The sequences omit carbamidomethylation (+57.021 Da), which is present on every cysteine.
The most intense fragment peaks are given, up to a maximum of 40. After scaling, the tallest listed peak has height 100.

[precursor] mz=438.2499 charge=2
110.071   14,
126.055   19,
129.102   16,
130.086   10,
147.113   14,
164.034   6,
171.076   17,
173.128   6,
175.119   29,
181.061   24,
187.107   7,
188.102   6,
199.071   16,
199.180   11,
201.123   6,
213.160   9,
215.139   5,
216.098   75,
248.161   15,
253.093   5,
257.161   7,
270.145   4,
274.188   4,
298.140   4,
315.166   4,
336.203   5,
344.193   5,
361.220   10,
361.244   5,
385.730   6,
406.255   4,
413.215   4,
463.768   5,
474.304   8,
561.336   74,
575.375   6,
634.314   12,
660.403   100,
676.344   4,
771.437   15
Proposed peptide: SQVSLSVR
Assignment confidence: very high, 99%
Modified residues: none; Molecular formula: C36H66N12O13; Calculated monoisotopic mass: 874.4872 Da; Backbone bonds with an ion: 6 of 7; Precursor neutral mass: 874.485 Da; Residues the ladder does not order: S1-Q2
Marked peaks:
internal SL-CO: 173.128
y1: 175.119
internal VS: 187.107
a2: 188.102
b2-NH3: 199.071
internal SL: 201.123
b2: 216.098
y2-NH3: 257.161
y2: 274.188
b3-NH3: 298.140
b3: 315.166
y3-NH3: 344.193
y3: 361.220
y7-H2O++: 385.730
y4: 474.304
y5: 561.336
y6: 660.403
y7-NH3: 771.437

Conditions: The proteins were cleaved with trypsin. MS used: Q Exactive.